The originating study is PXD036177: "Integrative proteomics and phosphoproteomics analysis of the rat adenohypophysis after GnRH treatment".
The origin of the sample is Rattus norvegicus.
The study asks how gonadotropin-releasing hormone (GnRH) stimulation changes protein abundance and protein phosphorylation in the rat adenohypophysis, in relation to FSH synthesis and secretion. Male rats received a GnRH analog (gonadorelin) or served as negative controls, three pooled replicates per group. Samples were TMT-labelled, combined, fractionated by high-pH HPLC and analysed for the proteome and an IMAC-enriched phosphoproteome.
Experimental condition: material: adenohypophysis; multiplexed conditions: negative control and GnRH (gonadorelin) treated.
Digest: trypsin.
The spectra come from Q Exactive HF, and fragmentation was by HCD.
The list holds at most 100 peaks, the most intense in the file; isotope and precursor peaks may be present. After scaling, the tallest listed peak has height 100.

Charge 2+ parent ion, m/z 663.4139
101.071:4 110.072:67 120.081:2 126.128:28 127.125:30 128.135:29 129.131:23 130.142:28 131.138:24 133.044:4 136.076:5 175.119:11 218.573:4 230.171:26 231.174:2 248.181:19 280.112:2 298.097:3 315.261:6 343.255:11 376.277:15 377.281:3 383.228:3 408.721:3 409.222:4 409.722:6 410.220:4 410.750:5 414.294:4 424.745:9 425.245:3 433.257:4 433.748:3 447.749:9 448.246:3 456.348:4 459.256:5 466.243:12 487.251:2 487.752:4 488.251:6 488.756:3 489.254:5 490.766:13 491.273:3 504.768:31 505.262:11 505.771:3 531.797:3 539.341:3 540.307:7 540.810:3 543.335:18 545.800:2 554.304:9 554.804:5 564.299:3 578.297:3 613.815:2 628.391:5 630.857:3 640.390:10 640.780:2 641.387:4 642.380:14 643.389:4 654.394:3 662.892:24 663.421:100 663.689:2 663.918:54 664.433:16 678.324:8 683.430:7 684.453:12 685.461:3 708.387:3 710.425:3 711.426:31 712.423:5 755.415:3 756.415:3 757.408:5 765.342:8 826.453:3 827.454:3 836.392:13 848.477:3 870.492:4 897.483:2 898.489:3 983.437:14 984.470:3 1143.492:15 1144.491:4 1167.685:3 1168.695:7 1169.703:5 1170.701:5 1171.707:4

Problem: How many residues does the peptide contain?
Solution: Residue count: 7.

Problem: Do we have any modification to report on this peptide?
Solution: Yes, it bears a TMT 6/10/11-plex tag on the N-terminus and a TMT 6/10/11-plex tag on K7.

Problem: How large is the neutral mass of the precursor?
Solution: Using (m/z − 1.00728) × 2, the mass is 1324.813 Da.

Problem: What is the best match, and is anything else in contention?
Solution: [TMT6plex]-IILDHEK[TMT6plex], probability 98%

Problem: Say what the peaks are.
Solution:
H immonium 110.072
reporter ion 126.128
reporter ion 127.125
reporter ion 128.135
reporter ion 129.131
reporter ion 130.142
reporter ion 131.138
whole tag 230.171
whole tag iso1 231.174
a(1) 315.261
b(1) 343.255
y(1) 376.277
y(1) iso1 377.281
y(3) 642.380
y(3) iso1 643.389
b(4) 684.453
b(4) iso1 685.461
y(4) 757.408
y(5) 870.492
Another precursor seems to contribute: [TMT6plex]-LAEPAHC[Carbamidomethyl]FASPDYQR/3 at m/z 664.33, with y(1) 175.119, b(2) 414.294, y(3) 466.243, b(3) 543.335, b(4) 640.390, y(5) 678.324, b(5) 711.426, y(7) 836.392, y(9) 1143.492